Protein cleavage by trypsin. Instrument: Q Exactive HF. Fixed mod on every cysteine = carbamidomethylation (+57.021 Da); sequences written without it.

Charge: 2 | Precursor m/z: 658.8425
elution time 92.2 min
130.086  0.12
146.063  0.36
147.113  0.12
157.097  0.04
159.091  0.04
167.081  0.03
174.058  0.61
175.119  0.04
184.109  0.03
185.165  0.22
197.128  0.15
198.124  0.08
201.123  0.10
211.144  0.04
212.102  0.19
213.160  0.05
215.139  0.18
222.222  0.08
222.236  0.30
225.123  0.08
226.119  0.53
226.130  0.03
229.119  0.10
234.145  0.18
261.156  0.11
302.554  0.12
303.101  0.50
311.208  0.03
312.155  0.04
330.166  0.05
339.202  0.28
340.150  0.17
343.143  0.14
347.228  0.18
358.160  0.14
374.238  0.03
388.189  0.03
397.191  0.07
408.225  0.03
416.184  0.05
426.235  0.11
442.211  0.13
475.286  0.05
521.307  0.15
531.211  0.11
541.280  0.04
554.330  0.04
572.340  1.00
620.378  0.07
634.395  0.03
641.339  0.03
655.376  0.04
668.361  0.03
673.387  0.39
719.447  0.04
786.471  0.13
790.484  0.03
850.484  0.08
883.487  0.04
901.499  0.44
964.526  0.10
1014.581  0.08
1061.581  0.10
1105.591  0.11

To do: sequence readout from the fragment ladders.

The 2+ precursor ion, m/z 658.8425, has neutral mass 1315.670 Da.

Take water plus a proton (19.018) as the start and read the y series from the C-terminus:
y1 147.113: +128.095 = K
y2 234.145: +87.032 = S
y3 347.228: +113.083 = L/I
y4 475.286: +128.058 = Q
y5 572.340: +97.054 = P
y6 673.387: +101.047 = T
y7 786.471: +113.084 = L/I
y8 901.499: +115.028 = D
y9 1014.581: +113.082 = L/I
Last y ion to MH+: 302.10 = an unresolved gap

The b ladder begins at 1.007 (a proton) and is read from the N-terminus:
b1 174.058: +173.051 = M with the terminal +42.01
b2 303.101: +129.043 = E
b3 416.184: +113.083 = L/I
b4 531.211: +115.027 = D

The match is the peptide [+42.0106]-MEIDLTPQLSK. Its calculated mass is 1315.669 Da. Telling L from I takes more than these masses.

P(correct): 0.99
Ion assignments:
- y1-NH3, 130.086
- a1, 146.063
- y1, 147.113
- b1, 174.058
- internal LT-H2O, 197.128
- internal PQ-CO, 198.124
- internal LS, 201.123
- internal LT, 215.139
- internal PQ, 226.119
- internal ID, 229.119
- y2, 234.145
- b2, 303.101
- internal DLT-H2O, 312.155
- internal DLT, 330.166
- internal PQL, 339.202
- internal EID-H2O, 340.150
- y3, 347.228
- internal EID, 358.160
- a3, 388.189
- b3, 416.184
- internal PQLS, 426.235
- y4, 475.286
- b4, 531.211
- y5-H2O, 554.330
- y5, 572.340
- y6-H2O, 655.376
- y6, 673.387
- y7, 786.471
- y8-H2O, 883.487
- y8, 901.499
- y9, 1014.581